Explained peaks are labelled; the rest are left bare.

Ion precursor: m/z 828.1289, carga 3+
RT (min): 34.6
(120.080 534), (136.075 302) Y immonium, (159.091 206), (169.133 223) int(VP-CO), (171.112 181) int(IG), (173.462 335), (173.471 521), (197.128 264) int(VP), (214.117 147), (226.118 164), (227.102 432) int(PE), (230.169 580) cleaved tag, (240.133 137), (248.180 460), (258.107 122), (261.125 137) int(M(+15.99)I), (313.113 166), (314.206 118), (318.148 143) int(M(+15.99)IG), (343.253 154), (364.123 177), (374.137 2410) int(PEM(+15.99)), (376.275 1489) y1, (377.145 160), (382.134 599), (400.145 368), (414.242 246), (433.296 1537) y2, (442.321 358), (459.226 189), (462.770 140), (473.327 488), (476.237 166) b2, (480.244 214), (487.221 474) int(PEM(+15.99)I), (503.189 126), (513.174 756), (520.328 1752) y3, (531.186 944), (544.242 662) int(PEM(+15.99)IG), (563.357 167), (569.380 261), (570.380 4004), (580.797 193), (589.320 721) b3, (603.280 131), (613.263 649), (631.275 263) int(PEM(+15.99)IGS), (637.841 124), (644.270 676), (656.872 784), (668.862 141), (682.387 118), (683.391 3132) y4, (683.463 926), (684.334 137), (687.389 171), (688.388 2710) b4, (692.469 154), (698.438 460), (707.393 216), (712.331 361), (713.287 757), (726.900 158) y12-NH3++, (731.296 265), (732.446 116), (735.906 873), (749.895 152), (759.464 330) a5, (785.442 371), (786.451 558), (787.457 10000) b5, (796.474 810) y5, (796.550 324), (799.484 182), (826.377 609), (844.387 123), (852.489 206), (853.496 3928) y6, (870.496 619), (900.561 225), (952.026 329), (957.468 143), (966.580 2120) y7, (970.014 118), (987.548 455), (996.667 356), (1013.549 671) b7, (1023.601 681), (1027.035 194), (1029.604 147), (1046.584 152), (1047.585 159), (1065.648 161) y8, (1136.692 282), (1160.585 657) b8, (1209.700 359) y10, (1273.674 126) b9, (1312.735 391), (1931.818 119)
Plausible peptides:
1. (+229.16)-DMIVVPEM(+15.99)IGSVIGIYSGK(+229.16) (confidence 99%)
Modifications: a TMT 6/10/11-plex tag on the N-terminus, oxidation on M8 and a TMT 6/10/11-plex tag on K19 | Formula: C106[13C]8H190N22[15N]2O32S2 | Theoretical neutral mass: 2481.3629 Da | Precursor mass error: +0.8 ppm | Protein's organism: Chaetomium thermophilum | Observed mass: 2481.365 Da

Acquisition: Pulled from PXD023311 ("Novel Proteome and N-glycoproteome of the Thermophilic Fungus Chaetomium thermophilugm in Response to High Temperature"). Species sampled: Thermochaetoides thermophila. Sample details: strain: CGMCC 3.17990; material: mycelium; medium: CCM medium; time: 3 days growth; temperature: 30, 50 and 55 °C mixed in one TMT set; fraction: 4. The protease used was trypsin. Recorded with HCD fragmentation (instrument: Q Exactive Plus).